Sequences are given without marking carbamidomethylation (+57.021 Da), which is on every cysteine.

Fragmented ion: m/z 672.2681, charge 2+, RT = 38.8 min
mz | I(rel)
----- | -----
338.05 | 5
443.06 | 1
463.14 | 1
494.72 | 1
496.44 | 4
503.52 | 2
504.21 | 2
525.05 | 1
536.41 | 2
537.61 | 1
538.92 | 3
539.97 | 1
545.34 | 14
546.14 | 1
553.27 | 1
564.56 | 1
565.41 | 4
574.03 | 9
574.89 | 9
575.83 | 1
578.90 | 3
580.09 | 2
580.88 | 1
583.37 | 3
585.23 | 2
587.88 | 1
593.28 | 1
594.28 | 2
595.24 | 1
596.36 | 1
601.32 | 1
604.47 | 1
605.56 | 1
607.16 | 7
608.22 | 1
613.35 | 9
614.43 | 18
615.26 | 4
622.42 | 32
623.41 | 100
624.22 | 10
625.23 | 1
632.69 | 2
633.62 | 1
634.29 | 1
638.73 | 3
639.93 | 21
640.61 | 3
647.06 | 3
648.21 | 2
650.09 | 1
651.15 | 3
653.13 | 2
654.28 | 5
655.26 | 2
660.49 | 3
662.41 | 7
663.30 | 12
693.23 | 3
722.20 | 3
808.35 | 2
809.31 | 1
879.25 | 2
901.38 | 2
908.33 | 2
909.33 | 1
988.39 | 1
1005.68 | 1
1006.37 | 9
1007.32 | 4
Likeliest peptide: VGT[+79.9663]PTDIHS[+79.9663]EK
Confidence in the match: secure, 99%
PTMs: phosphorylation on T3 and phosphorylation on S9 | Formula: C50H84N14O25P2 | Calculated mass: 1342.5207 Da | Matched intensity: 52% | Bonds covered: 4 of 10 | Protein match: Ankyrin-2 (Ank2, Q8C8R3) | Position in protein: 2230-2240 | Observed mass: 1342.522 Da | Residues whose order the peaks leave open: G2-T3, P4-D6, I7-H8, S9-K11
Fragment annotation:
- 338.05: b3
- 545.34: y9-H3PO4²⁺
- 574.03: y10-H3PO4²⁺
- 622.42: y10²⁺
- 623.41: prec-H3PO4²⁺
- 651.15: b6
- 663.30: prec-H2O²⁺
- 693.23: y5
- 901.38: b8
- 1006.37: y8
- 1007.32: y8 iso1

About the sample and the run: This one is from Mus musculus. Recorded for this sample: material: hippocampus; time: 9 months of age; extract: TiO2-enriched phosphopeptides. Protease: trypsin. Fragmentation was carried out by CID, with LTQ Orbitrap Elite as the instrument. Fragment tolerance: 0.5 m/z.